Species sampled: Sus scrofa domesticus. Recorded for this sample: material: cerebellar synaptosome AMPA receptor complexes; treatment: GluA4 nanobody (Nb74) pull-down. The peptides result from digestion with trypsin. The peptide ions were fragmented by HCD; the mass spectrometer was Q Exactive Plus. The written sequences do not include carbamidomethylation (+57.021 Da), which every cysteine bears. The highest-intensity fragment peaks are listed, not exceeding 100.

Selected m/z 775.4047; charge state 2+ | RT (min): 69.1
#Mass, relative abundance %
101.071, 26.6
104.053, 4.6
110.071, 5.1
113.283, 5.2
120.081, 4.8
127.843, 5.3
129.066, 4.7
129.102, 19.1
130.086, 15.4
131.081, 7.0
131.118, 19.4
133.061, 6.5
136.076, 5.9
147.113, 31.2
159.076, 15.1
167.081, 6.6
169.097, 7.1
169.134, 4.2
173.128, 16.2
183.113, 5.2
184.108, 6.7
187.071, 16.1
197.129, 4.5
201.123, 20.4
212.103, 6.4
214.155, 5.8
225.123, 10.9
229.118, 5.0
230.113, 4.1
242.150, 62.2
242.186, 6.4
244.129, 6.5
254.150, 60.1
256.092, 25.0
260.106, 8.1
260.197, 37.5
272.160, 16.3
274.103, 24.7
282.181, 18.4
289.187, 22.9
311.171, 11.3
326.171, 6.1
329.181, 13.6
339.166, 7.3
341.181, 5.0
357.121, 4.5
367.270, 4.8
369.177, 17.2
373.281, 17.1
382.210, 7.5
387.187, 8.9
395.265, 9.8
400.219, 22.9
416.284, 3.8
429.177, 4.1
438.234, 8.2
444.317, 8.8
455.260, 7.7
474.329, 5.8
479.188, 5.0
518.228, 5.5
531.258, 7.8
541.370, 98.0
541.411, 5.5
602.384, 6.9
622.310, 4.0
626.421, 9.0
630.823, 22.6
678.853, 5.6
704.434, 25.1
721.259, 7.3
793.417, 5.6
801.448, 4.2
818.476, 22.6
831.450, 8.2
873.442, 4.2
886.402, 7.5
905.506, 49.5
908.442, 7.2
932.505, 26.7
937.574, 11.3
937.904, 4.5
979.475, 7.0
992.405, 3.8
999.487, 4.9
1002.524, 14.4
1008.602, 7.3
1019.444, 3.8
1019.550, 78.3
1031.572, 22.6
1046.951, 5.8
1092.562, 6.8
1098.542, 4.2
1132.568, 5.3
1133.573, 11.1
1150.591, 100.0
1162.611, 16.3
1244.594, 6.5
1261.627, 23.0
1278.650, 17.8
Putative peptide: ASLQMNSNYPALLK
P(correct): 0.99
Lower-ranked matches: n/a
Mass error: -1.4 ppm | Backbone bonds with an ion: 12 of 13 | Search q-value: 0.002 | Source protein: Voltage-dependent calcium channel gamma-5 subunit (A0A4X1STE9) | Species: Sus scrofa | Order not fixed by the main ion series: A1-S2
Peak annotations: 101.071 is imm(Q), 104.053 is imm(M), 129.102 is y1-H2O, 130.086 is y1-NH3, 131.081 is a2, 136.076 is imm(Y), 147.113 is y1, 159.076 is b2, 169.097 is internal-PA, 173.128 is internal-SL-CO, 183.113 is internal-SL-H2O, 201.123 is internal-SL, 214.155 is internal-LQ-CO, 242.150 is internal-LQ, 242.186 is y2-H2O, 254.150 is b3-H2O, 260.106 is internal-QM, 260.197 is y2, 272.160 is b3, 282.181 is internal-PAL, 311.171 is internal-SLQ-H2O, 329.181 is internal-SLQ, 373.281 is y3, 382.210 is b4-H2O, 395.265 is internal-PALL, 400.219 is b4, 444.317 is y4, 479.188 is internal-NSNY, 531.258 is b5, 541.370 is y5, 630.823 is y11-H2O²⁺, 704.434 is y6, 801.448 is y7-NH3, 818.476 is y7, 905.506 is y8, 992.405 is b9-NH3, 1002.524 is y9-NH3, 1019.550 is y9, 1133.573 is y10-NH3, 1150.591 is y10, 1261.627 is y11-NH3, 1278.650 is y11